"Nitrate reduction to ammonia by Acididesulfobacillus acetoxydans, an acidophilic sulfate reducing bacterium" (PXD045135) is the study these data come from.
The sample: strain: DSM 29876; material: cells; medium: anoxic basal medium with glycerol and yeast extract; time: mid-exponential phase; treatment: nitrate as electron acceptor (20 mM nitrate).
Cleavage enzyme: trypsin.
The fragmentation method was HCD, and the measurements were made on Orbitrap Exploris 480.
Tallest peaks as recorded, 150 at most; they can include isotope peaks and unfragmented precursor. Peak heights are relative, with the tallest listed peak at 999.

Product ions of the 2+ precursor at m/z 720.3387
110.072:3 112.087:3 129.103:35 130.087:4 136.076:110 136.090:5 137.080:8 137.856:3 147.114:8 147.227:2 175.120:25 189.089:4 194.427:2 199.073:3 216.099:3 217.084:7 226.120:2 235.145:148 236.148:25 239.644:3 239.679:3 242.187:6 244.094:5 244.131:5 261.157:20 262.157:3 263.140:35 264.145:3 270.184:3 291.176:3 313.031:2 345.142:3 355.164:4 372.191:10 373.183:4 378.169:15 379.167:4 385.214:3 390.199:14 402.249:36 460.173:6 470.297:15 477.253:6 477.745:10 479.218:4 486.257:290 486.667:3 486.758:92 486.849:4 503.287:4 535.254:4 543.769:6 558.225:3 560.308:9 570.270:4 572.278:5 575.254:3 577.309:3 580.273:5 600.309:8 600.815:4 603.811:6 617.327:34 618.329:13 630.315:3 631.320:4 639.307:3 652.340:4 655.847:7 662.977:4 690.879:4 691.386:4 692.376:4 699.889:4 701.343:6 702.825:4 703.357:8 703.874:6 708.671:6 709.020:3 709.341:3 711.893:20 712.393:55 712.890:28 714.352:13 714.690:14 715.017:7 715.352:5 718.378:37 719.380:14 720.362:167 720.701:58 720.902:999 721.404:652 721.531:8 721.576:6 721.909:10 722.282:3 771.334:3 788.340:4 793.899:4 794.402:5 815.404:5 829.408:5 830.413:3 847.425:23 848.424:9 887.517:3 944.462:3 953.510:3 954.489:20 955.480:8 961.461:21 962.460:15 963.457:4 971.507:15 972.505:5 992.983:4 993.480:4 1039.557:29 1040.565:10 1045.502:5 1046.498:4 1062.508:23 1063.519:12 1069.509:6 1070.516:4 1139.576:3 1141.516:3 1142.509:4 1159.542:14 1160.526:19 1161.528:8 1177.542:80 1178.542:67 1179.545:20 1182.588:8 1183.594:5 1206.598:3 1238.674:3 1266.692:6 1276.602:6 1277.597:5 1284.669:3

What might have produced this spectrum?
YVDTNETGGIENK
Confidence in the match: 0.99

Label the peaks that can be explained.
129.103	y1-18
130.087	y1-17
136.076	Y immonium
137.080	Y immonium iso1
147.114	y1
189.089	int(DT-28)
199.073	int(DT-18)
216.099	int(TN)
217.084	int(DT)
235.145	a2
236.148	a2 iso1
244.094	int(NE)
244.131	y2-17
261.157	y2
262.157	y2 iso1
263.140	b2
264.145	b2 iso1
345.142	int(TNE)
372.191	y3-18
378.169	b3
390.199	y3
460.173	int(DTNE)
479.218	b4
486.257	y4-17
503.287	y4
560.308	y5
575.254	b5-18
580.273	y11-18^2+
600.309	y6-17
617.327	y6
618.329	y6 iso1
701.343	y7-17
718.378	y7
719.380	y7 iso1
829.408	y8-18
830.413	y8-18 iso1
847.425	y8
848.424	y8 iso1
961.461	y9
962.460	y9 iso1
963.457	y9 iso2
1045.502	y10-17
1046.498	y10-17 iso1
1062.508	y10
1063.519	y10 iso1
1159.542	y11-18
1160.526	y11-17
1161.528	y11-17 iso1
1177.542	y11
1178.542	y11 iso1
1179.545	y11 iso2
1276.602	y12
1277.597	y12 iso1

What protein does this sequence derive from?
BREX system P-loop protein BrxC (DEACI_0022, A0A8S0WR72), residues 955 to 967.

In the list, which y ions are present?
y1, y2, y3, y4, y5, y6, y7, y8, y9, y10, y11 and y12.

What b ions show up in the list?
b2, b3 and b4.